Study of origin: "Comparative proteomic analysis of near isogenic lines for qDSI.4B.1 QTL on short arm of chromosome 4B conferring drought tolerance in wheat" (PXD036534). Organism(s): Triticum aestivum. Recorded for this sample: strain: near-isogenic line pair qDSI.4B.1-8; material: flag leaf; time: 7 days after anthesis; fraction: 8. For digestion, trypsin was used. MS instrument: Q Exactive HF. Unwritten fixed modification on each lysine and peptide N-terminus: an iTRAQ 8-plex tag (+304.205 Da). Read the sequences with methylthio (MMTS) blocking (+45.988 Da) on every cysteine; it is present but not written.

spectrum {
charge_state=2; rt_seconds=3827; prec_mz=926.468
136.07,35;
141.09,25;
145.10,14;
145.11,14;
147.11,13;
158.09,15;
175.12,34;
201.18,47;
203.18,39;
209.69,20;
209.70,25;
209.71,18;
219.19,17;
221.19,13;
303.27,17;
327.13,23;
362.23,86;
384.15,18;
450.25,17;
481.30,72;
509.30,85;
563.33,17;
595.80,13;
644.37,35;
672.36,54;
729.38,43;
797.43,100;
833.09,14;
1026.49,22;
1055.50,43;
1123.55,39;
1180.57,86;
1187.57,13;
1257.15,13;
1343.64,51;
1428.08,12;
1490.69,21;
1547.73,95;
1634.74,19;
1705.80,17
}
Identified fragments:
797.43 → y7
1180.57 → y12
362.23 → b1
509.30 → b2
481.30 → a2
672.36 → b3
1343.64 → y13
729.38 → b4
1055.50 → b8
1123.55 → y11
644.37 → a3
136.07 → Imm-Y
175.12 → y1
327.13 → internal PGGD
1026.49 → y10
1490.69 → y14
450.25 → y4
563.33 → y5
158.09 → y1-NH3
ID: GFYGPGGDYALFAGR
ID confidence: 99%
Elemental formula: C80[13C]7H122N21[15N]O23; Intensity explained: 65%; Bond coverage: 9 of 14; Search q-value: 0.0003; Protein match: Cytochrome b5 heme-binding domain-containing protein (CFC21_084962, A0A9R1MW61); Residues: 38-52; Taxon: Triticum aestivum; Precursor neutral mass: 1850.921 Da